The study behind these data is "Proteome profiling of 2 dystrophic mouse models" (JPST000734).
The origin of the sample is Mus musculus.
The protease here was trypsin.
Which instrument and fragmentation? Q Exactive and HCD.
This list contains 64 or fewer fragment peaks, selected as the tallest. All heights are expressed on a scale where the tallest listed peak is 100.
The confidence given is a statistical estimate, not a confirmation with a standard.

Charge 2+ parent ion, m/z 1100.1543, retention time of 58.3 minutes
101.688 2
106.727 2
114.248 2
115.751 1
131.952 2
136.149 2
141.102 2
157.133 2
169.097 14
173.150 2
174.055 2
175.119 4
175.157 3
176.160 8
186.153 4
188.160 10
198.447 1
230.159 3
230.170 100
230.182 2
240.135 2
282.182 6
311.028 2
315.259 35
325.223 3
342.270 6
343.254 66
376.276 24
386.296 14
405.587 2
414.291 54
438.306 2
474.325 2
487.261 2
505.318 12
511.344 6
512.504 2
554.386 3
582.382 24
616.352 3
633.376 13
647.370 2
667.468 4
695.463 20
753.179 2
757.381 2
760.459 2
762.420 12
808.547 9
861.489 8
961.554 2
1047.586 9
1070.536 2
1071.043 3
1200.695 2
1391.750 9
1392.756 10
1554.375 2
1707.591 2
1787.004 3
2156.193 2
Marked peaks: 376.276 (y1+ +K[+229.1629]) | 505.318 (y2+ +E) | 633.376 (y3+ +Q) | 762.420 (y4+ +E) | 861.489 (y5+ +V) | 1047.586 (y7+ +SV) | 1391.750 (y11+) | 343.254 (b1+ +[+229.1629]-I) | 414.291 (b2+ +A) | 511.344 (b3+ +P) | 582.382 (b4+ +A) | 695.463 (b5+ +L) | 808.547 (b6+ +I) | 616.352 (y3-NH3+) | 315.259 (a1+) | 386.296 (a2+) | 554.386 (a4+) | 667.468 (a5+) | 141.102 (AP-CO internal) | 169.097 (AP internal) | 240.135 (APA internal) | 282.182 (PAL internal) | 230.170 (whole tag) | 1392.756 (y11+ isotope)
Match: [+229.1629]-IAPALISSGISVVEQEK[+229.1629], secure, 99%
Mods: a TMT 6/10/11-plex tag on the N-terminus and a TMT 6/10/11-plex tag on K17
Protein match: Gamma-enolase (Eno2, P17183)
Order taken from the database: S7-I10, S11-V12